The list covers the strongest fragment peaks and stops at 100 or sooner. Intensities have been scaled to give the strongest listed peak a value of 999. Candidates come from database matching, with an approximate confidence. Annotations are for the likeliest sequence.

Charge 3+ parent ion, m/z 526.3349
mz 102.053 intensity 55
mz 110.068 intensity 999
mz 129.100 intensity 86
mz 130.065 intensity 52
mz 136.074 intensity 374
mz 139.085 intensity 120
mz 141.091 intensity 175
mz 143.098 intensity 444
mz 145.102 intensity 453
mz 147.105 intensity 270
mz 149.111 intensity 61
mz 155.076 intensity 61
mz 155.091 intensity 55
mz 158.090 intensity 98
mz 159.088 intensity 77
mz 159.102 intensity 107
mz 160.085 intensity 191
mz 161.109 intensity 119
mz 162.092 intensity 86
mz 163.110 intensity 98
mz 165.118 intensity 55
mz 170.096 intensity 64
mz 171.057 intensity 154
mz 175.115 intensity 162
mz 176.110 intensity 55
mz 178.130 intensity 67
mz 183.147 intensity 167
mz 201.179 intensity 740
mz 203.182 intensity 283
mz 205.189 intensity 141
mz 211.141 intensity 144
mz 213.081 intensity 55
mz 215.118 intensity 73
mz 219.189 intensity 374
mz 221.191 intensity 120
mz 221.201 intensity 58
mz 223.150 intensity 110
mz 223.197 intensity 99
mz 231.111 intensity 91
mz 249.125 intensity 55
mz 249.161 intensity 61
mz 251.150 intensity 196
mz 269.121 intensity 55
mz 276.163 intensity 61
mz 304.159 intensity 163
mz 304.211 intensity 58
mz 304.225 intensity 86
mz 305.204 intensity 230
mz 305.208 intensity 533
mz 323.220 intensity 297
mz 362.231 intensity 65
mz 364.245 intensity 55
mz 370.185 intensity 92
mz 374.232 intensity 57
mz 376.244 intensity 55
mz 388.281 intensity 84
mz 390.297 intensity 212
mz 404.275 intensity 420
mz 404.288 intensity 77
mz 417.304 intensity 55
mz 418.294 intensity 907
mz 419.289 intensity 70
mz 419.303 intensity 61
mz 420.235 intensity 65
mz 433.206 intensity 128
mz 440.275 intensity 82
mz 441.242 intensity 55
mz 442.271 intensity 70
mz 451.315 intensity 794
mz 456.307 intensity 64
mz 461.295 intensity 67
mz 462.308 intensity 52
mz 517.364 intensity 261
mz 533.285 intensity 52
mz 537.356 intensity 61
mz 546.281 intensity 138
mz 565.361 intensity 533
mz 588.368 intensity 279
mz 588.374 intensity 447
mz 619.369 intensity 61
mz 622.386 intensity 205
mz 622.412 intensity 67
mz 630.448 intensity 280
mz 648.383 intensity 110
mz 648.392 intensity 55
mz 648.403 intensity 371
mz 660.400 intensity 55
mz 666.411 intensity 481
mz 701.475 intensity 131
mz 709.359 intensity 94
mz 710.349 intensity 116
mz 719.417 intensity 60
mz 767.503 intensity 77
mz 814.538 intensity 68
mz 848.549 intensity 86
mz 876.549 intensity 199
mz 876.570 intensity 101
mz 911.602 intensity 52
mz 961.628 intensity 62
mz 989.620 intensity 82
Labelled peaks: immonium H = 110.07, b1 = 418.29, y1 = 451.32, cleaved tag = 305.21, b2 = 565.36, b3 = 666.41, y2 = 588.37, b3-H2O = 648.40, a1 = 390.30, b5 = 876.55, a5 = 848.55, b6 = 989.62, y4 = 814.54, y5++ = 456.31, a6 = 961.63, y5 = 911.60
Candidates:
  (+304.21)-IFTPLLHK(+304.21): firm
Modified residues: an iTRAQ 8-plex tag on the N-terminus and an iTRAQ 8-plex tag on K8
Chemical formula: C62[13C]14H125N17[15N]2O16
Theoretical neutral mass: 1575.9962 Da
Intensity explained: 35%
Backbone bonds with an ion: 7 of 7
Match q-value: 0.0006
Precursor neutral mass: 1575.983 Da
Order not shown by the fragments: none

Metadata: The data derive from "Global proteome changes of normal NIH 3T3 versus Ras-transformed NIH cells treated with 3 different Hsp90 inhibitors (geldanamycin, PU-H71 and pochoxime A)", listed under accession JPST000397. Derived from Mus musculus. Recorded for this sample: material: cultured fibroblast cells; time: 24 h treatment; medium: DMEM with 10% fetal bovine serum; mixed in run: normal NIH-3T3 and Ras-transformed NIH-3T3 cells treated with vehicle (DMSO), geldanamycin, PU-H71 or pochoxime A. Proteolysis: trypsin. Instrument of acquisition: TripleTOF 5600.